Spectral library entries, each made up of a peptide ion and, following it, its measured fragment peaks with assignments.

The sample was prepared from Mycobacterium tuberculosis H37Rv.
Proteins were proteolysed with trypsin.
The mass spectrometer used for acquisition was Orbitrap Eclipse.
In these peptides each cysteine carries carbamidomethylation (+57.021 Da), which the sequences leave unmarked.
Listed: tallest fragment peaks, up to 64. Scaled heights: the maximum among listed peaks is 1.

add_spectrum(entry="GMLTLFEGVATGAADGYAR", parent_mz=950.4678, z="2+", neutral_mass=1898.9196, mzs=[113.071,120.081,136.075,161.074,175.119,181.653,187.144,189.069,197.128,215.139,246.156,254.150,257.132,261.160,272.163,277.119,286.166,288.203,292.174,302.153,330.192,334.141,373.234,385.191,403.202,413.229,427.245,453.255,457.255,466.242,470.275,471.269,487.238,488.290,498.276,499.272,516.285,517.281,530.262,532.257,535.288,581.272,645.341,652.308,659.372,679.329,723.345,774.388,780.367,881.413,934.436,952.450,959.507,1013.533,1014.525,1051.517,1090.548,1091.523,1108.541,1219.574,1237.584,1384.651,1497.736,1498.736], intensities=[0.052,0.084,0.038,0.052,0.105,0.036,0.059,0.048,0.060,0.094,0.038,0.044,0.043,0.031,0.028,0.035,0.057,0.042,0.031,0.071,1.000,0.056,0.037,0.194,0.119,0.027,0.041,0.038,0.284,0.518,0.037,0.033,0.033,0.027,0.089,0.053,0.029,0.075,0.037,0.033,0.040,0.061,0.050,0.075,0.051,0.095,0.044,0.028,0.257,0.257,0.034,0.510,0.028,0.028,0.030,0.149,0.028,0.033,0.493,0.047,0.307,0.290,0.038,0.049], assignment=["","immonium F","immonium Y","a2","y1","","int(LT-CO)","b2","int(LT-H2O)","int(LT)","y2","int(VAT-H2O)","","int(LF)","int(VAT)","int(FE)","","","","b3","","int(FEG)","","b4-H2O","b4","","","","","y4","","","","a5","b5-H2O","","b5","","","","","y5","b6-H2O","y6","","","y7","b7-H2O","y8","y9","y10-H2O","y10","","","","y11","","y12-NH3","y12","y13-H2O","y13","y14","y15","y15 iso1"])
Reliability: 99%

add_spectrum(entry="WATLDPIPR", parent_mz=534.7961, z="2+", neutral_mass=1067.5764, mzs=[110.071,115.087,117.103,120.081,129.102,130.065,130.086,136.076,147.113,158.094,159.092,171.150,175.087,175.119,181.655,187.144,191.119,211.109,215.139,217.098,226.155,230.129,233.128,234.124,235.108,235.132,245.093,246.157,251.151,255.146,260.198,262.120,263.103,272.172,274.119,316.129,330.191,333.156,347.168,359.173,362.173,389.183,443.224,460.254,482.310,507.263,512.261,517.271,562.287,573.337,597.336,625.343,626.357,710.416,736.399,753.404,807.439,811.470,882.503,916.470,954.499,964.490,996.490,1013.517], intensities=[0.137,0.100,0.064,0.455,0.149,0.199,0.085,0.221,0.089,0.113,0.217,0.077,0.135,0.401,0.136,0.138,0.062,0.055,0.058,0.129,0.061,0.091,0.089,0.525,0.848,0.072,0.069,0.130,0.062,0.083,0.064,0.332,0.306,0.100,0.117,0.061,0.321,0.255,0.176,0.069,0.108,0.101,0.070,0.304,1.000,0.196,0.206,0.067,0.175,0.371,0.077,0.142,0.071,0.057,0.639,0.138,0.815,0.205,0.131,0.125,0.061,0.181,0.053,0.448], assignment=["","","","","","","","","","y1-NH3","immonium W","","","y1","","","","","","","","a2","","","","","","","","y2-NH3","","","","y2","","","","","","b3","","","","","y4","","","","","","y5","","","y6","","","","y7","y8","","","","",""])
Reliability: 99%